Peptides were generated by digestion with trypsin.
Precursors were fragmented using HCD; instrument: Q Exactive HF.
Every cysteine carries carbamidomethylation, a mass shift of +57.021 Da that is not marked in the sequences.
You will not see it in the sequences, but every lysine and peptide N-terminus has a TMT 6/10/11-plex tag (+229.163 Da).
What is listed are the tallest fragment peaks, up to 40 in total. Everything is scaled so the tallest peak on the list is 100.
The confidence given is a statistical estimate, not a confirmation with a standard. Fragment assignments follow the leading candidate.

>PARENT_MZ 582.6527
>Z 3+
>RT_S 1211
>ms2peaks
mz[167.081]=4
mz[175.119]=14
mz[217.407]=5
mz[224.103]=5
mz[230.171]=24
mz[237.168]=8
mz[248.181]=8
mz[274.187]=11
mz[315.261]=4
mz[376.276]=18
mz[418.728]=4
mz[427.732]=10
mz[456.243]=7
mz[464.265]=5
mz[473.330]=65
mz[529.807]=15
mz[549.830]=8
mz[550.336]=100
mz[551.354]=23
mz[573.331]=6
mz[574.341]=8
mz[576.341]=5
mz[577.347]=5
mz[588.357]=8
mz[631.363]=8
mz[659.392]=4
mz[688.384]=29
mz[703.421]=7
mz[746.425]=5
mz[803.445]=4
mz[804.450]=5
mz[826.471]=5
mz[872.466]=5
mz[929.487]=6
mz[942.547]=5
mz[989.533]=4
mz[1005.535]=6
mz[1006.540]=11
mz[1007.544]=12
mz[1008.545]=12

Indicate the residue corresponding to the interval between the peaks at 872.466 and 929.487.
Measured gap 57.021 versus residue mass 57.021: a match to glycine (G).

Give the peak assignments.
376.276 -> y1+ | 473.330 -> y2+ | 237.168 -> y2++ | 588.357 -> y3+ | 659.392 -> y4+ | 746.425 -> y5+ | 574.341 -> b4+ | 631.363 -> b5+ | 688.384 -> b6+ | 872.466 -> b8+ | 929.487 -> b9+ | 230.171 -> cleaved tag

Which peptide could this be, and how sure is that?
VSGTGGPSGASADPK (prob. 99%)

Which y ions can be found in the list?
y1, y2, y3, y4 and y5.

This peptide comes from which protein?
Calsyntenin-3 (Clstn3, Q8R553), residues 878 to 892.

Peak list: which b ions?
b4, b5, b6, b8 and b9.